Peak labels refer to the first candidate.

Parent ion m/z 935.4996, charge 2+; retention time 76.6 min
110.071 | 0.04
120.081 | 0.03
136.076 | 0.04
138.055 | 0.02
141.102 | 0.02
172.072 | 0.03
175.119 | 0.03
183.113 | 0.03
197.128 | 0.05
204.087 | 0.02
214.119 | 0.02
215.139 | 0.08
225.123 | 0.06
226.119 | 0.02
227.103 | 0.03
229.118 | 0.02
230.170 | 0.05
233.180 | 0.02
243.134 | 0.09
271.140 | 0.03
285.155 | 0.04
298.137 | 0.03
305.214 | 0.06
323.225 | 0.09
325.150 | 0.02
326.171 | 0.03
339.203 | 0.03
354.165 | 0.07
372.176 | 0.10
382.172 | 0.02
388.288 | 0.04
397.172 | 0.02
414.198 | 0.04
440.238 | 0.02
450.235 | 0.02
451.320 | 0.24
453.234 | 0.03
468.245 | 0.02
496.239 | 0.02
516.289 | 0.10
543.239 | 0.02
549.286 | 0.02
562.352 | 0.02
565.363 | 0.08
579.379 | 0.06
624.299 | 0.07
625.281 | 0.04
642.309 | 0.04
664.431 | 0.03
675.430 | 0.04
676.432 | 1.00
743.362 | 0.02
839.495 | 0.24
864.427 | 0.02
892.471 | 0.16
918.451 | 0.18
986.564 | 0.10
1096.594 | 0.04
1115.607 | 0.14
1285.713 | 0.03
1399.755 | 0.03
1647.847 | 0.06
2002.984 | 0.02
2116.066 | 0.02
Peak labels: imm F (120.081) | imm Y (136.076) | int NG (172.072) | int VN (214.119) | a2 (215.139) | b2-H2O (225.123) | int PQ (226.119) | int EV (229.118) | b2 (243.134) | int VNG (271.140) | int NGI (285.155) | whole tag (305.214) | b3-H2O (354.165) | b3 (372.176) | int NGIE (414.198) | y1 (451.320) | b4-H2O (453.234) | y2-NH3 (562.352) | y2 (579.379) | b6-H2O (624.299) | b6-NH3 (625.281) | b6 (642.309) | y3 (676.432) | y4 (839.495) | y5 (986.564) | y6 (1115.607) | y8 (1285.713) | y9 (1399.755)
First choice: ELEVNGIEFYPQK(+304.21)
Chance of being right: 0.99
Modifications: a TMTpro tag on K13; Formula: C80[13C]7H133N17[15N]2O26; Theoretical neutral mass: 1868.9845 Da; Precursor mass error: +0.1 ppm; Bond coverage: 11 of 12; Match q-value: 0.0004; Observed mass: 1868.985 Da; Residues the ladder does not order: E1-L2

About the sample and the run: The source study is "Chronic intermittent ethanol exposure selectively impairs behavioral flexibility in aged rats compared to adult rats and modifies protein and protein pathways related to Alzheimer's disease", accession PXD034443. Source species: Rattus norvegicus. Recorded for this sample: material: hippocampus; time: young adult (8 weeks old at start); tmt mix: ethanol gavage and water gavage rats; fraction: 16. Proteins were cut into peptides with trypsin. Run on Q Exactive HF.